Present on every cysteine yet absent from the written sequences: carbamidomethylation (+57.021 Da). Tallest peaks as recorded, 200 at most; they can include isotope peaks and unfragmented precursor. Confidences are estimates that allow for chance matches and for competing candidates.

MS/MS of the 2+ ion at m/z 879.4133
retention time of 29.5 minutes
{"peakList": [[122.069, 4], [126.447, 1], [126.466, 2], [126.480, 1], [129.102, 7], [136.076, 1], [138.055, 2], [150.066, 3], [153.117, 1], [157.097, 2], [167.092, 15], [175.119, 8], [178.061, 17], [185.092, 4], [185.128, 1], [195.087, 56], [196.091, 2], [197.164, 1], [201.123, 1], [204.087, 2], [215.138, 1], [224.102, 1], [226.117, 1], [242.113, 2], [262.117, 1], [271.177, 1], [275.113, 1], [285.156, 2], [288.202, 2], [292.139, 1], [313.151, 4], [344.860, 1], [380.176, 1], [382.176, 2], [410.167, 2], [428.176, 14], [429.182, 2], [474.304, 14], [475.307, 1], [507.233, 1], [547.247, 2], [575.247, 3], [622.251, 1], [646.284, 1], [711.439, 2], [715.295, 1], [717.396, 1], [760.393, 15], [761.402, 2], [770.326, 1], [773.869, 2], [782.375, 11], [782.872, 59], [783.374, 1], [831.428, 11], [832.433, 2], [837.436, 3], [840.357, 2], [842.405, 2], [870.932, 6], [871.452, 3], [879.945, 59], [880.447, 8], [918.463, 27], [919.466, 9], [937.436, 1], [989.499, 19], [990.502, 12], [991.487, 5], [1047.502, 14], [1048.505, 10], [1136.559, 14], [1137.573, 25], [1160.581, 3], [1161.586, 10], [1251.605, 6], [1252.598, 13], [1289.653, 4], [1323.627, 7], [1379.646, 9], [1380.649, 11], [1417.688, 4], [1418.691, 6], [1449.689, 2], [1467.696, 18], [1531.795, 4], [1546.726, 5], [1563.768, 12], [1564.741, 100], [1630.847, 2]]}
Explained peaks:
167.092,a2
175.119,y1
195.087,b2
196.091,b2 iso1
224.102,int PSG-H2O
242.113,int PSG
271.177,y2-NH3
288.202,y2
292.139,b3
313.151,int PSGA
428.176,int PSGAD
429.182,int PSGAD iso1
474.304,y4
475.307,y4 iso1
507.233,b6
575.247,int PSGADF
622.251,b7
760.393,y7
761.402,y7 iso1
773.869,y16-NH3^2
782.375,y16^2
831.428,y8
832.433,y8 iso1
840.357,b9
842.405,y17-NH3^2
918.463,y9
919.466,y9 iso1
989.499,y10
990.502,y10 iso1
1136.559,y11
1251.605,y12
1379.646,y14
1380.649,y14 iso1
1546.726,y16-NH3
Interpretation: GHPSGADFASAGNDSVIR (prob. 99%)
Modifications: none
Elemental formula: C73H112N24O27
Calculated mass: 1756.8129 Da
Error: -0.5 ppm
Matched intensity: 39%
Backbone bonds with an ion: 12 of 17
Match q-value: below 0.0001
Protein's organism: Sordaria macrospora

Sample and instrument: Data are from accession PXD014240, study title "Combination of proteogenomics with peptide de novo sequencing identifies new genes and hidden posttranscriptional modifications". Organism of origin: Sordaria macrospora. The sample was digested using trypsin.